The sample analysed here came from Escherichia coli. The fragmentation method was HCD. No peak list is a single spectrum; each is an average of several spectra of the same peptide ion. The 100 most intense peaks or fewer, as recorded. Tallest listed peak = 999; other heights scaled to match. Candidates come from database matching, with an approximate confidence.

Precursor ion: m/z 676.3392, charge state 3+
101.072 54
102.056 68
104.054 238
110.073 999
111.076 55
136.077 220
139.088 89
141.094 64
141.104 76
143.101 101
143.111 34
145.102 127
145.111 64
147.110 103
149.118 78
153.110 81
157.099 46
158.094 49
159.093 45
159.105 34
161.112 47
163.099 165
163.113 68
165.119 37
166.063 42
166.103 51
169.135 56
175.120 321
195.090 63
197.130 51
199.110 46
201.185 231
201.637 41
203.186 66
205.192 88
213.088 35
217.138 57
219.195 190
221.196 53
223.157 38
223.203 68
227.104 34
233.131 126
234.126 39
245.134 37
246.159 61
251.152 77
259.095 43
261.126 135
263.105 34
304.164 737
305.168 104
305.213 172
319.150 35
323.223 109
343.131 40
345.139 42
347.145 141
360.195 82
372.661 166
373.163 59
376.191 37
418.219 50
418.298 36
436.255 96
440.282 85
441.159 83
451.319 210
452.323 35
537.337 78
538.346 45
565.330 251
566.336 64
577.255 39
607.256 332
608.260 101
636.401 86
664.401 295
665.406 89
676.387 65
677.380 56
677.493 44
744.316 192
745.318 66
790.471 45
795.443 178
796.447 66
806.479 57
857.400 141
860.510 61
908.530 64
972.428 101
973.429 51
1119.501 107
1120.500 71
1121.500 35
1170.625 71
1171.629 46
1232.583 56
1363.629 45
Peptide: (+304.21)-PYVMLFDLHGMDER [99%]
Bond coverage: 10 of 13
From protein: NADH-quinone oxidoreductase subunit C/D (nuoC, P33599)
Organism: Escherichia coli
Stretches of unproven order: P1-Y2, G10-D12
Fragment annotation:
m/z 102.056: Imm-E
m/z 104.054: Imm-M
m/z 110.073: Imm-H
m/z 111.076: Imm-H 13C
m/z 136.077: Imm-Y
m/z 158.094: y1-NH3+
m/z 175.120: y1+
m/z 195.090: internal HG
m/z 217.138: internal ML-CO
m/z 223.157: internal LH-CO
m/z 245.134: internal ML
m/z 251.152: internal LH
m/z 263.105: internal FD
m/z 304.164: y2+
m/z 305.168: y2+ 13C
m/z 305.213: intact tag
m/z 372.661: y6++
m/z 373.163: y6++ 13C
m/z 376.191: internal LFD
m/z 441.159: internal HGMD
m/z 537.337: a2+
m/z 538.346: a2+ 13C
m/z 565.330: b2+
m/z 566.336: b2+ 13C
m/z 607.256: y5+
m/z 608.260: y5+ 13C
m/z 636.401: a3+
m/z 664.401: b3+
m/z 665.406: b3+ 13C
m/z 744.316: y6+
m/z 745.318: y6+ 13C
m/z 795.443: b4+
m/z 796.447: b4+ 13C
m/z 857.400: y7+
m/z 908.530: b5+
m/z 972.428: y8+
m/z 973.429: y8+ 13C
m/z 1119.501: y9+
m/z 1120.500: y9+ 13C
m/z 1121.500: y9+ 13C2
m/z 1170.625: b7+
m/z 1171.629: b7+ 13C
m/z 1232.583: y10+
m/z 1363.629: y11+